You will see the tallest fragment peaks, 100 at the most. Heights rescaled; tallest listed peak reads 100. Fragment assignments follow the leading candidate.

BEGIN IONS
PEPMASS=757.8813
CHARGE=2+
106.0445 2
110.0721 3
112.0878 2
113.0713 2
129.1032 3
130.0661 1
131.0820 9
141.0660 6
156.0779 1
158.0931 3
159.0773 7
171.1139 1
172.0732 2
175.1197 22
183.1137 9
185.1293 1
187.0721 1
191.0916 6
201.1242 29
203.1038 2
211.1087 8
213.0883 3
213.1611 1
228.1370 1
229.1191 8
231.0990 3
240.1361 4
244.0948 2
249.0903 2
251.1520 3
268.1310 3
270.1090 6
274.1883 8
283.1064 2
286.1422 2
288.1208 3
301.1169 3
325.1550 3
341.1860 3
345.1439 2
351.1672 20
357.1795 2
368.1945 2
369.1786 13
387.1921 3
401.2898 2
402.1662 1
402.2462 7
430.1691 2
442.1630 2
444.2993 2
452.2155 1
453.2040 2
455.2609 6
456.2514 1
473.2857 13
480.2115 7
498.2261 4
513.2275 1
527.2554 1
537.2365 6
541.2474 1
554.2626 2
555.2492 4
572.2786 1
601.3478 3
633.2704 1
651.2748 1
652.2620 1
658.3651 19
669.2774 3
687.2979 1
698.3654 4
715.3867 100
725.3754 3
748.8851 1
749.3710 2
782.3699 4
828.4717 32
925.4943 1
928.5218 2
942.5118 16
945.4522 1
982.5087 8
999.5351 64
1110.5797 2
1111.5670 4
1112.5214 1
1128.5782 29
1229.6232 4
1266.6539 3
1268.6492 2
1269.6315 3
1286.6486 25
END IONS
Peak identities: 175.1197 = y1 +R, 274.1883 = y2 +V, 402.2462 = y3 +Q, 473.2857 = y4 +A, 601.3478 = y5 +Q, 658.3651 = y6 +G, 715.3867 = y7 +G, 828.4717 = y8 +L, 942.5118 = y9 +N, 999.5351 = y10 +G, 1128.5782 = y11 +E, 1229.6232 = y12 +T, 1286.6486 = y13 +G, 229.1191 = b2 +EV, 286.1422 = b3 +G, 387.1921 = b4 +T, 687.2979 = b7 +EGN, 158.0931 = y1-17, 698.3654 = y7-17, 925.4943 = y9-17, 982.5087 = y10-17, 1110.5797 = y11-18, 1268.6492 = y13-18, 1269.6315 = y13-17, 211.1087 = b2-18, 268.1310 = b3-18, 369.1786 = b4-18, 498.2261 = b5-18, 782.3699 = b8-18, 201.1242 = a2, 748.8851 = prec-18^2+, 749.3710 = prec-17^2+, 131.0820 = int GT-28, 141.0660 = int GT-18, 159.0773 = int GT, 171.1139 = int LG, 172.0732 = int GN, 187.0721 = int EG, 203.1038 = int TE-28, 213.0883 = int TE-18, 228.1370 = int NL, 231.0990 = int TE, 270.1090 = int GTE-18, 283.1064 = int EGN-18, 288.1208 = int GTE, 301.1169 = int EGN, 345.1439 = int GTEG, 402.1662 = int TEGN, 112.0878 = imm(R-17)
Potential peptides: {"EVGTEGNLGGQAQVR": "99%"}
PTMs: none
Molecular formula: C61H103N21O24
Calculated mass: 1513.7485 Da
Precursor error: -0.3 ppm
Share of listed intensity explained: 79%
Backbone bonds with an ion: 13 of 14
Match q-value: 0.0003
Protein match: histidine kinase (barA2, A0ABY3Z8S2)
Species: Streptomyces rimosus
Measured neutral mass: 1513.748 Da
Stretches of unproven order: E1-V2

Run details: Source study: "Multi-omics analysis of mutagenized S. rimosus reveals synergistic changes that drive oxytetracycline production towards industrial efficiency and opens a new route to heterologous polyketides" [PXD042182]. Biological source: Streptomyces rimosus subsp. rimosus. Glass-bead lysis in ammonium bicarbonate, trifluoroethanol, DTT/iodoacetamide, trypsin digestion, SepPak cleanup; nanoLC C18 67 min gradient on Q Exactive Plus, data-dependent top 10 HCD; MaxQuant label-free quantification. The sample was digested using trypsin. The peak lists were processed by MaxQuant, which moves fragments of known charge to their 1+ m/z.